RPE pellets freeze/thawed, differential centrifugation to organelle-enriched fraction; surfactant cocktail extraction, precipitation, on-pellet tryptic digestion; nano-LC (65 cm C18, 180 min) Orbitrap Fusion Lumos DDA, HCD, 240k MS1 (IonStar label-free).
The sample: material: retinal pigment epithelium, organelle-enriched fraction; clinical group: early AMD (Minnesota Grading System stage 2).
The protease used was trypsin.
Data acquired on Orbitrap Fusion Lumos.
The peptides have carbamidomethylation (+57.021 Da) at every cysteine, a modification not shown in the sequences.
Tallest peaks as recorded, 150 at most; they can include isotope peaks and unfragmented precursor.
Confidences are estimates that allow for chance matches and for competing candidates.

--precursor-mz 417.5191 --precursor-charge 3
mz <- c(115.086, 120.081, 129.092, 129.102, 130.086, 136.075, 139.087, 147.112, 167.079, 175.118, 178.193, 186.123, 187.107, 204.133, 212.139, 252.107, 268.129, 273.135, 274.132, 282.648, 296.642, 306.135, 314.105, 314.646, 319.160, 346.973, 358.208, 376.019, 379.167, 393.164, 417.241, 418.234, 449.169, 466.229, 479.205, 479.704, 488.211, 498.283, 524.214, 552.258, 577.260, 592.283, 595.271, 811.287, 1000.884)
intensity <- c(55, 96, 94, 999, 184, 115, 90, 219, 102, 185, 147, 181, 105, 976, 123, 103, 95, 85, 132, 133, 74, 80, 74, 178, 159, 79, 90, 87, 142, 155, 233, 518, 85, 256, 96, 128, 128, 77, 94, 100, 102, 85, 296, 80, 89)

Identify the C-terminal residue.
Lysine [K].

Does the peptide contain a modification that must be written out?
Yes, as follows: oxidation on M1.

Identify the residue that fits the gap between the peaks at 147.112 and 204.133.
Spacing 57.021 -> glycine (G), residue mass 57.021.

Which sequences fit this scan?
M[Oxidation]KENHEFDGK (prob. 99%)

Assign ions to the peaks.
147.112  y1
204.133  y2
319.160  y3
466.229  y4
595.271  y5
488.211  y8^2
552.258  y9^2
393.164  b6^2
524.214  b8^2
129.102  y1-H2O
130.086  y1-NH3
186.123  y2-H2O
187.107  y2-NH3
577.260  y5-H2O
479.205  y8-H2O^2
212.139  b2-CH4SO
592.283  b5-CH4SO
252.107  NH internal
120.081  immonium F